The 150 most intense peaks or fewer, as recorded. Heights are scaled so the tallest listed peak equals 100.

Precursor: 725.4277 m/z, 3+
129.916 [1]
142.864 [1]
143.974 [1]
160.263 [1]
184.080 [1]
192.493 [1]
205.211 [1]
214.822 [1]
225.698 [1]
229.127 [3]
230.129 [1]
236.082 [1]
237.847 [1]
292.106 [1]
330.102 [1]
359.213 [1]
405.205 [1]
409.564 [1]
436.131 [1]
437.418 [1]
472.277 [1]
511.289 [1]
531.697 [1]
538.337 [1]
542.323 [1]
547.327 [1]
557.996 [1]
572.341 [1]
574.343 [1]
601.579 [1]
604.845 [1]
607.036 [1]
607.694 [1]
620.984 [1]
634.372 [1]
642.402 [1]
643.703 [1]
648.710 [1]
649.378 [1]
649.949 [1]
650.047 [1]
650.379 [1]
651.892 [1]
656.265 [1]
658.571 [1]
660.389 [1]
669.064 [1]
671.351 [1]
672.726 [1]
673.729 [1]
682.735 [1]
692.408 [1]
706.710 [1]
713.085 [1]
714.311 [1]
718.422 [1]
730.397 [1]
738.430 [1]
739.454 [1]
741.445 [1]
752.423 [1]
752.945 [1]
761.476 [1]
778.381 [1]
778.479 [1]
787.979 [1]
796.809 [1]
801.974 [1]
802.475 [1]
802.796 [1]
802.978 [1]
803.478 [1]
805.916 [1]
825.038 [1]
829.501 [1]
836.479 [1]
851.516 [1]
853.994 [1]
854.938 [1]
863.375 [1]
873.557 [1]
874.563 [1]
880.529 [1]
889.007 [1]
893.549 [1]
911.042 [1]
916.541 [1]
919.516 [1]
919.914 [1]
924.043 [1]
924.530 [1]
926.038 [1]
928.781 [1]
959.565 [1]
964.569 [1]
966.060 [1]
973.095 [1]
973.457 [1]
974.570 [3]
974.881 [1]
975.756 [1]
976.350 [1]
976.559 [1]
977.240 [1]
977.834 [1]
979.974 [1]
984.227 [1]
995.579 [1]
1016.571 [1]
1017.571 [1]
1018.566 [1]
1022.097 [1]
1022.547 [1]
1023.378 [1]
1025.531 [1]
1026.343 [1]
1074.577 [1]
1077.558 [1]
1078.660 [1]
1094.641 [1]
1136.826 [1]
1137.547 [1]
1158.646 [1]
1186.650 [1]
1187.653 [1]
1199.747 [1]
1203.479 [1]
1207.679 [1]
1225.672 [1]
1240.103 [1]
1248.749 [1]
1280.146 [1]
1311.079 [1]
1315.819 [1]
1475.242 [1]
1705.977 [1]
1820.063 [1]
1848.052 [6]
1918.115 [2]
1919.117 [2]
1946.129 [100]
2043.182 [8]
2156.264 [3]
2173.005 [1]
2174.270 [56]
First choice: VSGFIKKIGYNPKAVPFVPI
Confidence: tentative
Measured neutral mass: 2173.261 Da
Fragment assignments: 547.327 = b10^2+, 572.341 = y5, 692.408 = y19^3+, 752.423 = b14^2+, 801.974 = b15^2+, 802.475 = b15^2+ M+1, 802.978 = b15^2+ M+2, 873.557 = b8, 874.563 = b8 M+1, 924.043 = b17^2+, 964.569 = b18-H2O^2+, 1022.097 = b19^2+, 1207.679 = b11, 1946.129 = b18, 2043.182 = b19, 2174.270 = p

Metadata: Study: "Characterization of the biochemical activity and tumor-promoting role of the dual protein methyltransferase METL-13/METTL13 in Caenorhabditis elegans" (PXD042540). The sample material stems from Caenorhabditis elegans. Peptides were produced with Glu-C as the protease.